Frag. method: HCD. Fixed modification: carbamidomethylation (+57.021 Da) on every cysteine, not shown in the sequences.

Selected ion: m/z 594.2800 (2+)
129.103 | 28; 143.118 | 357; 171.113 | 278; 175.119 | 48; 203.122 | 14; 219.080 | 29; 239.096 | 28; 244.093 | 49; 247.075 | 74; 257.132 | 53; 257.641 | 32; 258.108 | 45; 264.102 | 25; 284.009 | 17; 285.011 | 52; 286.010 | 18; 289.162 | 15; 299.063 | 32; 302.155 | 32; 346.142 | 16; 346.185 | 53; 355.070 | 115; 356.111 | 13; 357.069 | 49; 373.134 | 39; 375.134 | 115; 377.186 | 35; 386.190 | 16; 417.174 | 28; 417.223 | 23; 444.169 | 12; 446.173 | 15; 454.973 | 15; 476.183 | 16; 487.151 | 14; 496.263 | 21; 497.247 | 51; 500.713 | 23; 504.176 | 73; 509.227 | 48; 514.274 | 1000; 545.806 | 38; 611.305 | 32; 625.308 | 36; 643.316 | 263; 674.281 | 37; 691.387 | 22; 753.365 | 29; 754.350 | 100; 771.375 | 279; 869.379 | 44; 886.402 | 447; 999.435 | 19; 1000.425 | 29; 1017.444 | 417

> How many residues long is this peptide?
11 amino acid residues.

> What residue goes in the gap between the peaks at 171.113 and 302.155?
A difference of 131.042 is observed; it matches methionine (M), residue mass 131.040.

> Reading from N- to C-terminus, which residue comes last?
It is arginine (R).

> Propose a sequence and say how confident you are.
1. AVMDQEPAGNR (90%)

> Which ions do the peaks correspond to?
y1 +R	175.119
y2 +N	289.162
y3 +G	346.185
y4 +A	417.223
y5 +P	514.274
y5 2+	257.641
y6 +E	643.316
y7 +Q	771.375
y7 2+	386.190
y8 +D	886.402
y9 +M	1017.444
y9 2+	509.227
b2 +AV	171.113
b3 +M	302.155
b6 +DQE	674.281
y5-NH3	497.247
y6-H2O	625.308
y7-H2O	753.365
y7-NH3	754.350
y7-H2O 2+	377.186
y8-NH3	869.379
y9-H2O	999.435
y9-NH3	1000.425
y9-NH3 2+	500.713
a2	143.118
int(MD-CO)	219.080
int(DQ)	244.093
int(MD)	247.075
int(QE)	258.108
int(VMD)	346.142
int(DQE)	373.134
int(MDQ)	375.134
int(MDQE)	504.176